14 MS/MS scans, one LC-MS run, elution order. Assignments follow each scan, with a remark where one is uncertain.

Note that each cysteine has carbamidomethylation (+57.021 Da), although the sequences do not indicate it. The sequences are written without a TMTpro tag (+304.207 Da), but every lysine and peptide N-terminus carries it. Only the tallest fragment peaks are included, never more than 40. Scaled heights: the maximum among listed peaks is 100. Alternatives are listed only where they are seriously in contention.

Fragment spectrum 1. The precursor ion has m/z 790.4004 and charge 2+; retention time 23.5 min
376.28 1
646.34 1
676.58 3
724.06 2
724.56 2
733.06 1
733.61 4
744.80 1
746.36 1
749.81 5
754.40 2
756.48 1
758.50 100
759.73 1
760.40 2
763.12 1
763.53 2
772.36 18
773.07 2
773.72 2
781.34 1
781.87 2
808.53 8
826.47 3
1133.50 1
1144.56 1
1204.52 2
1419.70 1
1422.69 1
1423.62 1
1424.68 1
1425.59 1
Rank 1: AAAQNQQQGGM[Oxidation]R
P(correct): 0.90
Calculated mass: 1578.7857 Da
Protein match: Cell wall synthesis protein Wag31 (KY5_2057c, A0A291Q6F7)
Protein positions: 58-69
Organism: Streptomyces formicae
Explained peaks: 760.40 -> b5, 1144.56 -> b8

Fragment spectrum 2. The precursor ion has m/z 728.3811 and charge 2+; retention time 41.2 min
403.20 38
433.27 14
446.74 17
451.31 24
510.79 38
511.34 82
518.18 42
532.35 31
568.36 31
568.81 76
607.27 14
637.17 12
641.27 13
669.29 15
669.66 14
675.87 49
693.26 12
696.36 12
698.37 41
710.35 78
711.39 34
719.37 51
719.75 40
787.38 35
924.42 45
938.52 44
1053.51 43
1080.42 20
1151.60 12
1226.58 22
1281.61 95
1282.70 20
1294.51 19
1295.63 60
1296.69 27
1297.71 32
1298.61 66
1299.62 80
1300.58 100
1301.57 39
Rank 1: AGVHGPDDLDR
P(correct): 0.99
Calculated mass: 1454.7438 Da
Protein match: D-3-phosphoglycerate dehydrogenase (KY5_2969, A0A291Q918)
Protein positions: 176-186
Organism: Streptomyces formicae
Explained peaks: 403.20 -> y3, 518.18 -> y4, 787.38 -> y7, 924.42 -> y8, 1080.42 -> y10, 433.27 -> b2, 532.35 -> b3, 669.29 -> b4, 938.52 -> b7, 1053.51 -> b8, 1281.61 -> b10, 641.27 -> b10^2+ or a4, 719.37 -> p-18^2+, 1282.70 -> b10 iso1

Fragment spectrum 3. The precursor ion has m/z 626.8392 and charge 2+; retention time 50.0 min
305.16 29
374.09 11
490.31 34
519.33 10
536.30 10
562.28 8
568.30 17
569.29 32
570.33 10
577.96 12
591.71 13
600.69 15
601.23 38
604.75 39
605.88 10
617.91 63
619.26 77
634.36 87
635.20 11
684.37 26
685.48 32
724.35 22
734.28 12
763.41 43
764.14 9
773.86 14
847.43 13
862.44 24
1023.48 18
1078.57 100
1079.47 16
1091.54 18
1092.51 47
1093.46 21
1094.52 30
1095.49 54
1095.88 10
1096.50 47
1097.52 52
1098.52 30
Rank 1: TLDEVTDR
P(correct): 0.99
Calculated mass: 1251.6631 Da
Explained peaks: 490.31 -> y4, 619.26 -> y5, 734.28 -> y6, 847.43 -> y7, 519.33 -> b2, 634.36 -> b3, 763.41 -> b4, 862.44 -> b5, 1078.57 -> b7, 374.09 -> y3-17, 617.91 -> p-18^2+, 635.20 -> b3 iso1, 1079.47 -> b7 iso1

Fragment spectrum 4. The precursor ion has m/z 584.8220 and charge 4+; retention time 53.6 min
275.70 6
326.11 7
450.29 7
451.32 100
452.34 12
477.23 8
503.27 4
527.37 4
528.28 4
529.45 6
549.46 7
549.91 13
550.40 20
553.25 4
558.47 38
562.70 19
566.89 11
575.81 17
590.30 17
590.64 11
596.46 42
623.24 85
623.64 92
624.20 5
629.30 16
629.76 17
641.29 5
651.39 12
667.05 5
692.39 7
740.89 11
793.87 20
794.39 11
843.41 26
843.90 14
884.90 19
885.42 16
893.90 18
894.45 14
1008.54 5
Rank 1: ASNGSVTVDHAGADVTVK
P(correct): 0.60
Explained peaks: 451.32 -> y1, 550.40 -> y2, 275.70 -> y2^2+, 651.39 -> y3, 326.11 -> y3^2+, 793.87 -> b14^2+, 893.90 -> b16^2+, 884.90 -> b16-18^2+, 549.46 -> a3, 452.34 -> y1 iso1

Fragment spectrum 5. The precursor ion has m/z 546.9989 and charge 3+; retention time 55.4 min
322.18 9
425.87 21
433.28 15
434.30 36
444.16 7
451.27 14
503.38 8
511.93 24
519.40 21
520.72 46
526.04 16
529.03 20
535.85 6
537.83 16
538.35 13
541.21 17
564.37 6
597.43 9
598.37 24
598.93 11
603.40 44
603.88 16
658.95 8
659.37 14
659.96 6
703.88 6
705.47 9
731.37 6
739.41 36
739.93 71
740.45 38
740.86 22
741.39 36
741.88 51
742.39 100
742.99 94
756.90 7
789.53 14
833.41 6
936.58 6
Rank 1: EYPRPQLK
P(correct): 0.99
Calculated mass: 1637.9750 Da
Protein match: Beta-galactosidase (KY5_7374, A0A291QLF4)
Protein positions: 322-329
Organism: Streptomyces formicae
Explained peaks: 451.27 -> y1, 564.37 -> y2, 789.53 -> y4, 603.40 -> y7^2+, 434.30 -> b1, 597.43 -> b2, 425.87 -> b4^2+, 538.35 -> b6^2+, 433.28 -> y1-18, 833.41 -> b4-17, 541.21 -> p-18^3+

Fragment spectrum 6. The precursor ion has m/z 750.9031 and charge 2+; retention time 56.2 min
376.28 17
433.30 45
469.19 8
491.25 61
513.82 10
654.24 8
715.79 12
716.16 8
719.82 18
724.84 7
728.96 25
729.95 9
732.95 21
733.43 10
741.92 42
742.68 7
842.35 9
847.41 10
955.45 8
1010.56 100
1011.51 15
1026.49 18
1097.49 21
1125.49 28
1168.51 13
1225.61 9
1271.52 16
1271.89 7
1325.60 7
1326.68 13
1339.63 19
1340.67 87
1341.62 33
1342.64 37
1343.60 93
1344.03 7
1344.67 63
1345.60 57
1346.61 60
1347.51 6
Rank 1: ADYTSLAAAGTR
P(correct): 0.99
Calculated mass: 1499.7905 Da
Protein match: DUF8017 domain-containing protein (KY5_1022, A0A291Q2Q1)
Protein positions: 197-208
Organism: Streptomyces formicae
Explained peaks: 847.41 -> y9, 1010.56 -> y10, 1125.49 -> y11, 376.28 -> b1, 491.25 -> b2, 654.24 -> b3, 842.35 -> b5, 955.45 -> b6, 1026.49 -> b7, 1097.49 -> b8, 1168.51 -> b9, 1225.61 -> b10, 1326.68 -> b11, 741.92 -> p-18^2+, 1011.51 -> y10 iso1

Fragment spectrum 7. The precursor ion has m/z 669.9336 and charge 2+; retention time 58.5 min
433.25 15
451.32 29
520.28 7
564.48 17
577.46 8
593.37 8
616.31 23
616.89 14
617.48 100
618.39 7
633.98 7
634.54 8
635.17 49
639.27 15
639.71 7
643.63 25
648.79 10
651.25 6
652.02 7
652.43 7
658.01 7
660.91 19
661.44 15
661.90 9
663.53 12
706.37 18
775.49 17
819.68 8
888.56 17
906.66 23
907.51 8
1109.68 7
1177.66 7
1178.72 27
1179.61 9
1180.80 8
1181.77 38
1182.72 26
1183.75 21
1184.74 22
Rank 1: QSGVVLK
P(correct): 0.99
Calculated mass: 1337.8528 Da
Explained peaks: 451.32 -> y1, 564.48 -> y2, 663.53 -> y3, 819.68 -> y5, 906.66 -> y6, 433.25 -> b1, 520.28 -> b2, 577.46 -> b3, 775.49 -> b5, 888.56 -> b6, 660.91 -> p-18^2+, 907.51 -> y6 iso1

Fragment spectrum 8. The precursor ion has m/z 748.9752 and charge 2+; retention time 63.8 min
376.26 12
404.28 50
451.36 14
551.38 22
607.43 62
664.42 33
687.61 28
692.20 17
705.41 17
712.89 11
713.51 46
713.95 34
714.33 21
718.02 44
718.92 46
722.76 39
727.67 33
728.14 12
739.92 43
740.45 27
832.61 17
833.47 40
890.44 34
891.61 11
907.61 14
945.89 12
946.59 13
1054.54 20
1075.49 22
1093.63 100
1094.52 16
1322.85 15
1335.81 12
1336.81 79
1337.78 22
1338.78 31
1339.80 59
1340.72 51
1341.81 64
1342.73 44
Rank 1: VFLPEKR
P(correct): 0.98
Calculated mass: 1495.9372 Da
Protein match: Putative secreted protein (KY5_0172, A0A291Q0G6)
Protein positions: 260-266
Organism: Streptomyces formicae
Explained peaks: 607.43 -> y2, 833.47 -> y4, 946.59 -> y5, 1093.63 -> y6, 404.28 -> b1, 551.38 -> b2, 664.42 -> b3, 890.44 -> b5, 1322.85 -> b6, 376.26 -> a1, 739.92 -> p-18^2+, 891.61 -> b5 iso1, 1094.52 -> y6 iso1

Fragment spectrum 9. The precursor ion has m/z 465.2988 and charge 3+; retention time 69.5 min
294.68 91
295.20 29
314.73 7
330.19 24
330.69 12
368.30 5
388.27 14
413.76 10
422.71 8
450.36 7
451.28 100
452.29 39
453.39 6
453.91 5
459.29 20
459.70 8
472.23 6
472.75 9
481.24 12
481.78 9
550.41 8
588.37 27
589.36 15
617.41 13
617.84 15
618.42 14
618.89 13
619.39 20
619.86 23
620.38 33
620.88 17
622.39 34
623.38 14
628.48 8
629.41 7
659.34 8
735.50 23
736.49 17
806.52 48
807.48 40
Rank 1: FGLLAHK
P(correct): 0.99
Calculated mass: 1392.8739 Da
Explained peaks: 451.28 -> y1, 588.37 -> y2, 294.68 -> y2^2+, 659.34 -> y3, 330.19 -> y3^2+, 622.39 -> b3, 735.50 -> b4, 368.30 -> b4^2+, 806.52 -> b5, 472.75 -> b6^2+, 481.24 -> a2, 459.29 -> p-18^3+, 623.38 -> b3 iso1

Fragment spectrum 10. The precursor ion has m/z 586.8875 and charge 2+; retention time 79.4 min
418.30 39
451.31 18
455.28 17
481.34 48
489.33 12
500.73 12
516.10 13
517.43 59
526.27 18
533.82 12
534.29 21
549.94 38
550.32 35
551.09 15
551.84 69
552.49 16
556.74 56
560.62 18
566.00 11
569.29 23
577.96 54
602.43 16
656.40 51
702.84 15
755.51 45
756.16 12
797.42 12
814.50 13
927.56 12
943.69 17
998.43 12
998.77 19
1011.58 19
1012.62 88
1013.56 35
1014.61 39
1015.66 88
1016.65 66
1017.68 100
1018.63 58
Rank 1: LVPLSLAR
P(correct): 0.99
Calculated mass: 1171.7613 Da
Protein match: Uncharacterized protein (KY5_6372, A0A291QHV7)
Protein positions: 451-458
Organism: Streptomyces formicae
Explained peaks: 656.40 -> y6, 755.51 -> y7, 418.30 -> b1, 517.43 -> b2, 814.50 -> b5, 927.56 -> b6, 998.77 -> b7, 489.33 -> a2, 577.96 -> p-18^2+

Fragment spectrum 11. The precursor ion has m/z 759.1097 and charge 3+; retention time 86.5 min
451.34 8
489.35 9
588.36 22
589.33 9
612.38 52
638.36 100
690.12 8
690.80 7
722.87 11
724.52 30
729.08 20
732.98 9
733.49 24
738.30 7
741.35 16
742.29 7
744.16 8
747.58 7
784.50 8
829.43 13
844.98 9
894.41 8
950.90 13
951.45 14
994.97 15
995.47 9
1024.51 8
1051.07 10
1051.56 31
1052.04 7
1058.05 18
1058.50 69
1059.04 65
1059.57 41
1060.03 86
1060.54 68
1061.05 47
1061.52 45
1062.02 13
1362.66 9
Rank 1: AIVPVLPTREEFPYAIR
P(correct): 0.90
Calculated mass: 2274.3061 Da
Protein match: Polyribonucleotide nucleotidyltransferase (pnp, A0ABY3WHJ1)
Protein positions: 434-450
Organism: Streptomyces formicae
Explained peaks: 1024.51 -> y8, 690.12 -> y11^2+, 894.41 -> y15^2+, 950.90 -> y16^2+, 489.35 -> b2, 588.36 -> b3, 784.50 -> b5, 690.80 -> b10^2+, 829.43 -> b12^2+, 994.97 -> b15^2+, 1051.56 -> b16^2+, 589.33 -> b3 iso1

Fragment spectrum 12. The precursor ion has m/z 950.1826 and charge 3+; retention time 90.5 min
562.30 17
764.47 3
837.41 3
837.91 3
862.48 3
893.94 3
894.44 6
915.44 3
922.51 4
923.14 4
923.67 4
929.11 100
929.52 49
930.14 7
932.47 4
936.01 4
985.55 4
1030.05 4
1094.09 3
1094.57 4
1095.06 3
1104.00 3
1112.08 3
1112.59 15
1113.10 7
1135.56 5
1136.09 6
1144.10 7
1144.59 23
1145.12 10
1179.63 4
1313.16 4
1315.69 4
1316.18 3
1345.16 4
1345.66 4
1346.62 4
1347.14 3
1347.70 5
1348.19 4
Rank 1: AADQRPLNEVQFLTVAEVAAVM[Oxidation]R
P(correct): 0.90
Calculated mass: 2847.5238 Da
Protein match: Periplasmic molybdate-binding protein/domain (KY5_4532, A0A291QCN6)
Protein positions: 2-24
Organism: Streptomyces formicae
Explained peaks: 862.48 -> y8, 1144.59 -> y20^2+, 562.30 -> b3, 837.41 -> b12^2+, 893.94 -> b13^2+, 1094.09 -> b17^2+

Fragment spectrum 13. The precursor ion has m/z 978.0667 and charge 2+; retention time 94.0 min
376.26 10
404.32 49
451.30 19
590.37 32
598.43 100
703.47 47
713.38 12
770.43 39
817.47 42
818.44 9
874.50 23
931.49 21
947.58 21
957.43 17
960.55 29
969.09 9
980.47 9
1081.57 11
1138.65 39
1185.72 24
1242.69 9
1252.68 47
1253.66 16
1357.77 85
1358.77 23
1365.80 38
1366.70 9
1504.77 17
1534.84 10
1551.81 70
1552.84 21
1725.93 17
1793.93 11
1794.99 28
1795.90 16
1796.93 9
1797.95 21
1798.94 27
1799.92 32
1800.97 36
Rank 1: VWLNGTPLGDFK
P(correct): 0.99
Calculated mass: 1954.1173 Da
Protein match: Beta-galactosidase (KY5_6360c, A0A291QIJ0)
Protein positions: 141-152
Organism: Streptomyces formicae
Explained peaks: 451.30 -> y1, 598.43 -> y2, 713.38 -> y3, 770.43 -> y4, 980.47 -> y6, 1081.57 -> y7, 1138.65 -> y8, 1252.68 -> y9, 1365.80 -> y10, 1551.81 -> y11, 404.32 -> b1, 590.37 -> b2, 703.47 -> b3, 817.47 -> b4, 874.50 -> b5, 1185.72 -> b8, 1242.69 -> b9, 1357.77 -> b10, 1504.77 -> b11, 1534.84 -> y11-17, 376.26 -> a1, 947.58 -> a6, 969.09 -> p-18^2+, 818.44 -> b4 iso1, 1253.66 -> y9 iso1, 1358.77 -> b10 iso1, 1366.70 -> y10 iso1, 1552.84 -> y11 iso1

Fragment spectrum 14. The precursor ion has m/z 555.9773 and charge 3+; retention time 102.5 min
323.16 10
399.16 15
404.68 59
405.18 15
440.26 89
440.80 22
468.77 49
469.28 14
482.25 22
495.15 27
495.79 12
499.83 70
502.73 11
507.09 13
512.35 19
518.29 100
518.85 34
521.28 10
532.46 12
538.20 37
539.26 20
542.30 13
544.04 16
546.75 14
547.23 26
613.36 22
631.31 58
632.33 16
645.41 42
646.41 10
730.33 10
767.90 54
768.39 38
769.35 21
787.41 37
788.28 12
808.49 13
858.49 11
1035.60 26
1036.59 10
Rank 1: VAGIYAGVPWDTI
P(correct): 0.99
Calculated mass: 1664.9098 Da
Protein match: Aminodeoxychorismate lyase (KY5_2538, A0A291Q7P6)
Protein positions: 253-265
Organism: Streptomyces formicae
Explained peaks: 631.31 -> y5, 730.33 -> y6, 787.41 -> y7, 858.49 -> y8, 532.46 -> b3, 645.41 -> b4, 808.49 -> b5, 440.26 -> b6^2+, 468.77 -> b7^2+, 1035.60 -> b8, 518.29 -> b8^2+, 767.90 -> b12^2+, 613.36 -> y5-18, 632.33 -> y5 iso1, 646.41 -> b4 iso1, 788.28 -> y7 iso1, 1036.59 -> b8 iso1

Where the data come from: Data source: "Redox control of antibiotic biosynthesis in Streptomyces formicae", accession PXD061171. Sample: Streptomyces formicae. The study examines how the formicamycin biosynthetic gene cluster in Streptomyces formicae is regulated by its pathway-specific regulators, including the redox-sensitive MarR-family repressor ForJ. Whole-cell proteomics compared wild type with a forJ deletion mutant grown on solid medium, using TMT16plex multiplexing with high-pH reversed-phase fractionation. Biomass from SFM agar (5 days, cellophane) lysed in SDS, chloroform/methanol precipitation, trypsin digestion in SDC, TMT16plex labelling, pooled, high-pH reversed-phase fractionation, LC-MS/MS on Orbitrap Eclipse. Digestion of the proteins employed trypsin. The instrument was Orbitrap Eclipse, and the fragmentation method was CID. Fragment masses are of low resolution, good to about 0.5 m/z.